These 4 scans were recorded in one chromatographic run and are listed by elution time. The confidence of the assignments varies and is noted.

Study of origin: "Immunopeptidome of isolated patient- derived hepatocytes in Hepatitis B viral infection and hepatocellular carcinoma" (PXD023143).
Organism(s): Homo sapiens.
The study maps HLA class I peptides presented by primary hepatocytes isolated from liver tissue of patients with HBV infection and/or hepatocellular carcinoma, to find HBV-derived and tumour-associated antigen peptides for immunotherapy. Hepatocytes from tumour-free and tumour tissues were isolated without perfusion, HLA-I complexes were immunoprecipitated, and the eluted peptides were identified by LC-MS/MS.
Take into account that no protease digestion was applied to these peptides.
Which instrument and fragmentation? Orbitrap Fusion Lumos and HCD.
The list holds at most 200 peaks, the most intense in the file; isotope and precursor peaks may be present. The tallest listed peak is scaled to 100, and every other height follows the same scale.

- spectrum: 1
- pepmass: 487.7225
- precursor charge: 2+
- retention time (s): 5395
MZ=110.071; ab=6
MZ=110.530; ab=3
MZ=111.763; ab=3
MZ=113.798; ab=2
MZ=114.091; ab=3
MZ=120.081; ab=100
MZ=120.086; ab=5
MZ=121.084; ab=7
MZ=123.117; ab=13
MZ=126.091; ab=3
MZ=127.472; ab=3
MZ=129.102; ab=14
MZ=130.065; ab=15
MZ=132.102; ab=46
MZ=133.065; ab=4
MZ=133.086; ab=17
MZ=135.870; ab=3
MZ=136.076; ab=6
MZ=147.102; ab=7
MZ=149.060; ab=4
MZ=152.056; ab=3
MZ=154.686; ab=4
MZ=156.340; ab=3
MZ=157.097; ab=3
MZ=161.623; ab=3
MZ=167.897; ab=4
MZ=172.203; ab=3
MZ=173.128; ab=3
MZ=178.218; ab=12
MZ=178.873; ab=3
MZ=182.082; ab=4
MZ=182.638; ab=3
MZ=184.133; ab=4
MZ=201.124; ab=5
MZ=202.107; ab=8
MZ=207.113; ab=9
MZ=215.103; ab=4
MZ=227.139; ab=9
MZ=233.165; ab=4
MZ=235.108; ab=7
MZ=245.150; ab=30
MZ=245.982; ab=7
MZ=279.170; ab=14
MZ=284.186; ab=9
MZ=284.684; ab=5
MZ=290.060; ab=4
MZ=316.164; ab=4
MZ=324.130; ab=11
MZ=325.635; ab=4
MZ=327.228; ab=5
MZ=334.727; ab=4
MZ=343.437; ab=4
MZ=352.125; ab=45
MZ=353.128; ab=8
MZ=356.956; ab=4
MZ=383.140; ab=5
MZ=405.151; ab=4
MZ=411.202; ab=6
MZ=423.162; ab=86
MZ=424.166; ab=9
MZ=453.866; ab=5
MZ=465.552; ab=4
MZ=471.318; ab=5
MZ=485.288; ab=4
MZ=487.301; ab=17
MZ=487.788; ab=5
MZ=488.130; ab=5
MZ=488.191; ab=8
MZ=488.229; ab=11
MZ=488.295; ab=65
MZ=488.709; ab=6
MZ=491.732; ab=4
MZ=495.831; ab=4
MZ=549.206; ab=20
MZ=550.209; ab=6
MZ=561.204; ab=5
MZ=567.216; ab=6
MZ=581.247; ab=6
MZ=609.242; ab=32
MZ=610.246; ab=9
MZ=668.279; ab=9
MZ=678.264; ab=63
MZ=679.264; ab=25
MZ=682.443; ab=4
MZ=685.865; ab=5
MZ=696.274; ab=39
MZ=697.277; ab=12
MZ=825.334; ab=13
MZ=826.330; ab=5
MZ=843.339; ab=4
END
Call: (+42.01)-GDHAWSFL - probable
Precursor error: +1.1 ppm
Bond coverage: 5 of 7
Fragment matches: 110.071 is imm. H, 114.091 is y1-H2O, 120.081 is imm. F, 121.084 is imm. F isotope, 132.102 is y1, 207.113 is int. SF-CO, 235.108 is int. SF, 279.170 is y2, 324.130 is a3, 352.125 is b3, 353.128 is b3 isotope, 405.151 is b4-H2O, 423.162 is b4, 424.166 is b4 isotope, 581.247 is a5, 609.242 is b5, 610.246 is b5 isotope, 668.279 is a6, 678.264 is b6-H2O, 679.264 is b6-H2O isotope, 696.274 is b6, 697.277 is b6 isotope, 825.334 is b7-H2O, 826.330 is b7-H2O isotope, 843.339 is b7

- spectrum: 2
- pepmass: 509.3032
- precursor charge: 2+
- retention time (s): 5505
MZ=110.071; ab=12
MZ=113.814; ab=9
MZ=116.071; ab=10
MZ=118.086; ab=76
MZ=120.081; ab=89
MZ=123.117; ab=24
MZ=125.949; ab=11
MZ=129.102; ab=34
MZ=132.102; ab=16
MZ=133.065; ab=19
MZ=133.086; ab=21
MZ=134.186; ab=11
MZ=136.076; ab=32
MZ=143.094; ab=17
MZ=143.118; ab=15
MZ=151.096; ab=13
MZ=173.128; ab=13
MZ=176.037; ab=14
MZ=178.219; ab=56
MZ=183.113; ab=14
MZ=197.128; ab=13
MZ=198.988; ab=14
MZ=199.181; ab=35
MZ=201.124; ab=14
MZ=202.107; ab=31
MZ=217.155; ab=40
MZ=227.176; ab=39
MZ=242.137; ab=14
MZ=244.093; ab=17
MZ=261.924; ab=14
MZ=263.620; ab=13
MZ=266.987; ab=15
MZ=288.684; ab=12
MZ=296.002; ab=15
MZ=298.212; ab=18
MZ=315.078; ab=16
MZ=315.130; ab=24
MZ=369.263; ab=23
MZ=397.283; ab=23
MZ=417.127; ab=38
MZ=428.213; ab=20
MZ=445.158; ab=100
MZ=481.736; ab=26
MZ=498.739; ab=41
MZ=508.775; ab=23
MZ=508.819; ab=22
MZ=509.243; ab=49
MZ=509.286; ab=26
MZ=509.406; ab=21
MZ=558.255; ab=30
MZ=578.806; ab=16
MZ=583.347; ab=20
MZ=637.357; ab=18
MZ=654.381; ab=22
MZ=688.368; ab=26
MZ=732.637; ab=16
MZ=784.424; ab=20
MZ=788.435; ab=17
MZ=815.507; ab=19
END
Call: ILLNEAFVV - probable
Precursor error: +1.2 ppm
Bond coverage: 5 of 8
Fragment matches: 118.086 is y1, 120.081 is imm. F, 199.181 is a2, 217.155 is y2, 227.176 is b2, 315.130 is int. NEA, 428.213 is int. LNEA, 583.347 is b5, 637.357 is b6-NH3, 654.381 is b6, 784.424 is b7-NH3

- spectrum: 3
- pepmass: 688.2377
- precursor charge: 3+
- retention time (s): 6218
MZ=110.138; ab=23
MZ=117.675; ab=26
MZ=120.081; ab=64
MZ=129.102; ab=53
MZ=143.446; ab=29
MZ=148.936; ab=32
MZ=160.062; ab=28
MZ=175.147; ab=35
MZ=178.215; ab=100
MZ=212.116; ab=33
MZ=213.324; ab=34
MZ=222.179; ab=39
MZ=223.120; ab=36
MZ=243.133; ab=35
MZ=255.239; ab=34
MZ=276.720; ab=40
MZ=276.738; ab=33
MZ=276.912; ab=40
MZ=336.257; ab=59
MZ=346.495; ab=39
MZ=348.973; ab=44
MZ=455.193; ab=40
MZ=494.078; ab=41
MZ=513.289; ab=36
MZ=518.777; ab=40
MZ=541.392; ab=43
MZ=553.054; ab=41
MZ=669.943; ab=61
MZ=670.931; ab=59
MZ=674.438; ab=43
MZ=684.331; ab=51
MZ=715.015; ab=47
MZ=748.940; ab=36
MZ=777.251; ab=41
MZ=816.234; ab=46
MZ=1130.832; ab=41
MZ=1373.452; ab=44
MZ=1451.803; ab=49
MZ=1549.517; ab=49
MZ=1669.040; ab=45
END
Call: unassigned

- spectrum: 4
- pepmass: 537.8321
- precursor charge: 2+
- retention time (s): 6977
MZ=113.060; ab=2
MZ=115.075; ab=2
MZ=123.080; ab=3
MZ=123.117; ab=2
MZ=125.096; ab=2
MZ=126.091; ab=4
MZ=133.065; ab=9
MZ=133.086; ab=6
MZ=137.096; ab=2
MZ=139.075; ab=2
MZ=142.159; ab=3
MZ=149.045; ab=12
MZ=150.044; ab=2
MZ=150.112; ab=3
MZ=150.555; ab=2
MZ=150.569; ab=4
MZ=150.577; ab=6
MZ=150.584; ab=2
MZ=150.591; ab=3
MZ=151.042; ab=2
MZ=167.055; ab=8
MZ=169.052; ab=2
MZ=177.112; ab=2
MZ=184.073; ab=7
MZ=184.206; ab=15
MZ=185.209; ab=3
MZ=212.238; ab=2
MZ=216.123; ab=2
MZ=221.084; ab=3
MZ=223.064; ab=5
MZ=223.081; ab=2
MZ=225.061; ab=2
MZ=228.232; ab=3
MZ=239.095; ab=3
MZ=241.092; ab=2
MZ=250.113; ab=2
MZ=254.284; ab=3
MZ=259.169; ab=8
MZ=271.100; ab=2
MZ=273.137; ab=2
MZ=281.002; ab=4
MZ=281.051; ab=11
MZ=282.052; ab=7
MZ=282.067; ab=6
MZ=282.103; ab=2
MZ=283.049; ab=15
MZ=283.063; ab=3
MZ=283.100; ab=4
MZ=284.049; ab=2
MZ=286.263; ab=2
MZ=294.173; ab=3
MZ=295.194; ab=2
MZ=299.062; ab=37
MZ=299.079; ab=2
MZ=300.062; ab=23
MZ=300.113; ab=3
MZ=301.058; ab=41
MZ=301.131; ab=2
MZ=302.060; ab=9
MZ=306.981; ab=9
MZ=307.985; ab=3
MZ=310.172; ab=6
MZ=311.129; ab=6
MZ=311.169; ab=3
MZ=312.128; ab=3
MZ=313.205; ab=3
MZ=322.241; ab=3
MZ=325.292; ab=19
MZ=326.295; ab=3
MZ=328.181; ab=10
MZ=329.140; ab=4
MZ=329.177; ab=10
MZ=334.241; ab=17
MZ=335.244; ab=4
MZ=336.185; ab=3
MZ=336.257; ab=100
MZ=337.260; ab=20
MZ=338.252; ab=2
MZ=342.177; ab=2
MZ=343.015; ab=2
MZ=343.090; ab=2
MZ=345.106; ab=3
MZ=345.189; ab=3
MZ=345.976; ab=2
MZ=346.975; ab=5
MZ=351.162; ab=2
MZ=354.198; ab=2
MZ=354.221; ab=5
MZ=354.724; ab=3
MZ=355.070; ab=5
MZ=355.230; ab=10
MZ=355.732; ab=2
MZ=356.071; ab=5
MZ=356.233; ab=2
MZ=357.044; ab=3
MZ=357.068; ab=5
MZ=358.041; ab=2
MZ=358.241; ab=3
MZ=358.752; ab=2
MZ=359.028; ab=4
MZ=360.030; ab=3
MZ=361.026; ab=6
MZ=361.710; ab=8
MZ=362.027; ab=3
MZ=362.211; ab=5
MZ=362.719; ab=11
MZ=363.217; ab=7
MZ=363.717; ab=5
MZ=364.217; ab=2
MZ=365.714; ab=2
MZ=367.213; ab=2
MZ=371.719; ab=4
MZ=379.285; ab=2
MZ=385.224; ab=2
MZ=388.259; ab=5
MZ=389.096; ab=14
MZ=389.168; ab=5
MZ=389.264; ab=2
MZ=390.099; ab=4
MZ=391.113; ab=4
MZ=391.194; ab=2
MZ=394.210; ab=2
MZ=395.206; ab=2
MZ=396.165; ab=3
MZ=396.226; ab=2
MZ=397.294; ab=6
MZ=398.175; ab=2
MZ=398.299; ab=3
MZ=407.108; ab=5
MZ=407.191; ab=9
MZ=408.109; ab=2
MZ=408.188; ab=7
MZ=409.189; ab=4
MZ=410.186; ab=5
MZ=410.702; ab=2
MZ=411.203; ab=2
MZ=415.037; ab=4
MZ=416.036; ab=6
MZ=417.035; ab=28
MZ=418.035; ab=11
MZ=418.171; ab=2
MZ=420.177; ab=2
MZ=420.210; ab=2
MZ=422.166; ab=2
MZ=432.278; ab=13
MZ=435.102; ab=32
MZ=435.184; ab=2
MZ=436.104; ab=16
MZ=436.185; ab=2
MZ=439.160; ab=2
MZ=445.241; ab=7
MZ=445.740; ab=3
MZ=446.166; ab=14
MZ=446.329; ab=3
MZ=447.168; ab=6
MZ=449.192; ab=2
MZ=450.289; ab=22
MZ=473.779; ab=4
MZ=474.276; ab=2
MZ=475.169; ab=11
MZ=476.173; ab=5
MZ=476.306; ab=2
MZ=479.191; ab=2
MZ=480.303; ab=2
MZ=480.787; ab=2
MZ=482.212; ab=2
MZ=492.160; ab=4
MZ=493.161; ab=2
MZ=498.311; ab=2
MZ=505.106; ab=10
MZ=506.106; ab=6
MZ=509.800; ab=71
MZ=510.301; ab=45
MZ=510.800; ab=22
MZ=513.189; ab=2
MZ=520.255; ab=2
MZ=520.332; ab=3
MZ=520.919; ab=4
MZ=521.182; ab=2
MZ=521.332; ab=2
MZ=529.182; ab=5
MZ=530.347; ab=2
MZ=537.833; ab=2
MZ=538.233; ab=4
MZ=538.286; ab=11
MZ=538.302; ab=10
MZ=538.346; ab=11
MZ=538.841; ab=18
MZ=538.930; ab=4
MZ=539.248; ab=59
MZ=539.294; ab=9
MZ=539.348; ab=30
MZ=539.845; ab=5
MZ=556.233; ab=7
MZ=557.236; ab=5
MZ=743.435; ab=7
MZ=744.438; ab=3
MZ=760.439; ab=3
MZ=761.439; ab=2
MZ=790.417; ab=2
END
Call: unknown